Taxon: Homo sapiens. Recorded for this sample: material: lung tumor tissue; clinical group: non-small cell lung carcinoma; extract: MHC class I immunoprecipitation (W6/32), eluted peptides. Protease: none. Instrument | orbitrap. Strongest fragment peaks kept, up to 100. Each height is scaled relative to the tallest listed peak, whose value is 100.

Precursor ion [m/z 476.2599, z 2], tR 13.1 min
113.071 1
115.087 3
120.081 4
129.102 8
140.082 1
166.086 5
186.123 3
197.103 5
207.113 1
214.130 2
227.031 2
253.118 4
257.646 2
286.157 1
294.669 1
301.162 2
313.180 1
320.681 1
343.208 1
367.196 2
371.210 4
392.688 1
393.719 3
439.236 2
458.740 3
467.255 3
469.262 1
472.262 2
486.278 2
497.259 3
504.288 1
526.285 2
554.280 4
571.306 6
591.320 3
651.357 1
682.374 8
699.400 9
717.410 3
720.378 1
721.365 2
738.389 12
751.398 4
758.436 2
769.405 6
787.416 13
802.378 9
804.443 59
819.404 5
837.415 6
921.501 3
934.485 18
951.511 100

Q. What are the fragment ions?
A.
166.086  y1+ +F
253.118  y2+ +S
651.357  y6+
738.389  y7+ +S
214.130  b2+ +GR
301.162  b3+ +S
257.646  b5++ +GR
571.306  b6+ +G
286.157  b6++
699.400  b7+ +K
393.719  b8++ +S
720.378  y7-H2O+
721.365  y7-NH3+
439.236  y8-NH3++
197.103  b2-NH3+
497.259  b5-NH3+
554.280  b6-NH3+
682.374  b7-NH3+
769.405  b8-NH3+
467.255  p-H2O++
951.511  p+
120.081  imm F

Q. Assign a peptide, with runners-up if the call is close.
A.
* GRSGRGKSF (confident)

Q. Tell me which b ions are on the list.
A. b2, b3, b5, b6, b7 and b8.

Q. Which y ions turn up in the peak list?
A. y1, y2, y6 and y7.

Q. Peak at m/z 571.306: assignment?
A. The peak at m/z 571.306 is b6+: the first 6 residues (GRSGRG), charge 1+.

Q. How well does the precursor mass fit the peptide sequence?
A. The expected m/z is 476.2596, making the error +0.7 ppm.